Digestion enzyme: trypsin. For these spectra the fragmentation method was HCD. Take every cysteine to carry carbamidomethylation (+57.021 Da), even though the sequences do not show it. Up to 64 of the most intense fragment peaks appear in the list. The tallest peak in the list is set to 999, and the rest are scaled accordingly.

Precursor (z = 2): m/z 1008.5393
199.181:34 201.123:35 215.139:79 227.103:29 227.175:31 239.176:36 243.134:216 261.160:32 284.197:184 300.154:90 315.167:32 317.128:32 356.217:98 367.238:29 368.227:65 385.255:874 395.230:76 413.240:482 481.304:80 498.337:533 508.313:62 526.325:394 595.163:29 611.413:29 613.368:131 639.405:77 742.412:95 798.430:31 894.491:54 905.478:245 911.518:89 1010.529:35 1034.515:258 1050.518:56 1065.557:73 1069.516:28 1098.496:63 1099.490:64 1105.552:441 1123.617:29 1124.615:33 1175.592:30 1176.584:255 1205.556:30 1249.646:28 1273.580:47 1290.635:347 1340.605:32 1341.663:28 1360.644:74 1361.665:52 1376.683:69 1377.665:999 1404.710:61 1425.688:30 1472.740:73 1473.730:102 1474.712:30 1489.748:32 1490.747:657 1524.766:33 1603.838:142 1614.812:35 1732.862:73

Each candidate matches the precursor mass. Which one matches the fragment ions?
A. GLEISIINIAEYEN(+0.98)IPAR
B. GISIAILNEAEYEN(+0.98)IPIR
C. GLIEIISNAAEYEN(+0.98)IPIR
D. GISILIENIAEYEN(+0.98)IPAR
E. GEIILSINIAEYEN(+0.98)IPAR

C
b and y ions matched to peaks: 6 for A, 8 for B, 18 for C, 2 for D and 8 for E.

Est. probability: 99%
Peaks accounted for: [(385.255, "y3"), (498.337, "y4"), (613.368, "y5"), (742.412, "y6"), (905.478, "y7"), (1034.515, "y8"), (1105.552, "y9"), (1176.584, "y10"), (1290.635, "y11"), (1377.665, "y12"), (1490.747, "y13"), (1603.838, "y14"), (1732.862, "y15"), (284.197, "b3"), (413.240, "b4"), (526.325, "b5"), (639.405, "b6"), (911.518, "b9"), (368.227, "y3-NH3"), (1360.644, "y12-NH3"), (1472.740, "y13-H2O"), (1473.730, "y13-NH3"), (395.230, "b4-H2O"), (508.313, "b5-H2O"), (894.491, "b9-NH3"), (1614.812, "b15-NH3"), (611.413, "a6"), (199.181, "int. LI-CO"), (201.123, "int. IS"), (215.139, "int. IE-CO"), (227.175, "int. LI"), (243.134, "int. IE"), (315.167, "int. ISN"), (356.217, "int. LIE")]